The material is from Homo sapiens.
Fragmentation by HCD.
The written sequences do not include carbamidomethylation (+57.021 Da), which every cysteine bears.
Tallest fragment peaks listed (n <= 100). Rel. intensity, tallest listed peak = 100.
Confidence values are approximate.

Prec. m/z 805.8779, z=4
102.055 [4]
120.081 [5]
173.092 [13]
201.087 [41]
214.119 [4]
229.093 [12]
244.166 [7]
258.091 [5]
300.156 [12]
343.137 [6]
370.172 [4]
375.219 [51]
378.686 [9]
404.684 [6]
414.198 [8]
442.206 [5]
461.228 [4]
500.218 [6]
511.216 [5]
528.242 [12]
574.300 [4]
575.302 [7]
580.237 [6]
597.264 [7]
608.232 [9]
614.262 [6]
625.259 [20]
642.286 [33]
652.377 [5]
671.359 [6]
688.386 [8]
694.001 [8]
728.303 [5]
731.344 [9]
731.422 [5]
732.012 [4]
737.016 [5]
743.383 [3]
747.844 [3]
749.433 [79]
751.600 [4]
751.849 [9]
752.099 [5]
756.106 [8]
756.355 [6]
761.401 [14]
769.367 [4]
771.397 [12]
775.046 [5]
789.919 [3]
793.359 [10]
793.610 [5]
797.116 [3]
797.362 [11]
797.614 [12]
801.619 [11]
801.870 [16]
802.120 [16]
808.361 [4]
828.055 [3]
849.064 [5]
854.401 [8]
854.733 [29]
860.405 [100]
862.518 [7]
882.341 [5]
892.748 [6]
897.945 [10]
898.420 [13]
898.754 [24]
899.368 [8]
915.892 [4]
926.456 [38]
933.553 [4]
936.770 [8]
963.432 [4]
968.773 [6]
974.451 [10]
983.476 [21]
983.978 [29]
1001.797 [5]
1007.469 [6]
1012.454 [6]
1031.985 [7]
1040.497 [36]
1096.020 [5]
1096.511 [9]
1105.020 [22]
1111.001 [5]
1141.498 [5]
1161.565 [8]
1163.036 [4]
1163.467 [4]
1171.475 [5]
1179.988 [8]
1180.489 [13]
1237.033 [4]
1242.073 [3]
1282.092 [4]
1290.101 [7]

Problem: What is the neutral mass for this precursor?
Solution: 3219.482 Da, calculated as (m/z − 1.00728) × 4.

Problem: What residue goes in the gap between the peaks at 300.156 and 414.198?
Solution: Observed 114.042, residue mass 114.043, matched to asparagine (N).

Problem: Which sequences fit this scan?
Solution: AEVNNNPCLENNGGCSHLCFALPGLHTPK
Estimated confidence: 99%

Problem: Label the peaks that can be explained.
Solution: 244.166: y(2) | 652.377: y(6) | 749.433: y(7) | 375.219: y(7)++ | 862.518: y(8) | 933.553: y(9) | 897.945: y(16)++ | 926.456: y(17)++ | 983.476: y(18)++ | 1040.497: y(19)++ | 694.001: y(19)+++ | 1105.020: y(20)++ | 737.016: y(20)+++ | 1161.565: y(21)++ | 828.055: y(22)+++ | 1290.101: y(23)++ | 860.405: y(23)+++ | 898.420: y(24)+++ | 974.451: y(26)+++ | 1007.469: y(27)+++ | 201.087: b(2) | 300.156: b(3) | 414.198: b(4) | 528.242: b(5) | 642.286: b(6) | 899.368: b(8) | 1012.454: b(9) | 1141.498: b(10) | 1179.988: b(21)++ | 731.422: y(7)-H2O | 1031.985: y(19)-NH3++ | 1096.020: y(20)-H2O++ | 1096.511: y(20)-NH3++ | 511.216: b(5)-NH3 | 625.259: b(6)-NH3 | 882.341: b(8)-NH3 | 1171.475: b(21)-NH3++ | 173.092: a(2) | 801.619: p-NH3++++ | 214.119: VN internal | 229.093: NN internal | 258.091: PC internal | 343.137: NNN internal | 442.206: VNNN internal | 500.218: PCLE internal | 614.262: PCLEN internal | 728.303: PCLENN internal | 102.055: immonium E | 120.081: immonium F | 801.870: p-NH3++++ isotope | 802.120: p-NH3++++ 2nd isotope | 898.754: y(24)+++ isotope | 983.978: y(18)++ isotope | 1180.489: b(21)++ isotope

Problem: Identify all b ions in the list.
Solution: b2, b3, b4, b5, b6, b8, b9, b10 and b21.

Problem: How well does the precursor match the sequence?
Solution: Using the theoretical m/z of 805.8735, one obtains an error of +5.5 ppm.

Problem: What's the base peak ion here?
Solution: m/z 860.405 represents y(23)+++, namely the last 23 residues (PCLENNGGCSHLCFALPGLHTPK), charge 3+.